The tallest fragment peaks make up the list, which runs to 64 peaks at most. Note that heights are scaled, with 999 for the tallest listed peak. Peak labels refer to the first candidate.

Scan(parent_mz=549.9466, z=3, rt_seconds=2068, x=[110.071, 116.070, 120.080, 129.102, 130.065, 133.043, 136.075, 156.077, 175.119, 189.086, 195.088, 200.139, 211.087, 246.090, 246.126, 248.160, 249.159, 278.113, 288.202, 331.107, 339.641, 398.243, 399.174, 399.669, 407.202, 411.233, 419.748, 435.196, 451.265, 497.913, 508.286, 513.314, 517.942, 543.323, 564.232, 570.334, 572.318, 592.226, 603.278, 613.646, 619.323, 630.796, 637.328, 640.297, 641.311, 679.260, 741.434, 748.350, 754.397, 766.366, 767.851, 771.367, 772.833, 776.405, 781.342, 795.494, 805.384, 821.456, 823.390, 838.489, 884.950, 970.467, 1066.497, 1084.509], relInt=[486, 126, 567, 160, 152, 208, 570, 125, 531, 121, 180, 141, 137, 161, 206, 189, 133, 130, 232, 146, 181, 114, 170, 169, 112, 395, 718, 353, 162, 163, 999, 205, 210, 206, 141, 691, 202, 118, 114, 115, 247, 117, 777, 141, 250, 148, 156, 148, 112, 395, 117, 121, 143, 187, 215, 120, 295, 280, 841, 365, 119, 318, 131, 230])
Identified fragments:
- 133.043: immonium C(cam)
- 136.075: immonium Y
- 175.119: y1
- 189.086: b2
- 278.113: int. YGG
- 288.202: y2
- 331.107: b3-H2O
- 411.233: y7-NH3++
- 419.748: y7++
- 513.314: y4
- 570.334: y5
- 741.434: y6
- 821.456: y7-NH3
- 838.489: y7
Best match: STC(cam)IYGGAPK(carb)GPQIR - 90%
Elemental formula: C70H114N22O22S | Calculated mass: 1646.8199 Da | Share of listed intensity explained: 29% | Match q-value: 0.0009 | Precursor neutral mass: 1646.818 Da | Stretches of unproven order: S1-T2, C3-A8, P12-Q13

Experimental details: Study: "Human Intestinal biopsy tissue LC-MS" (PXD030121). The sample material stems from Homo sapiens. Conditions of this sample: material: colon biopsy tissue; clinical group: severe ulcerative colitis; treatment: none (no infliximab history). The enzyme used for digestion was trypsin. Instrument and fragmentation method: Orbitrap Exploris 480, HCD.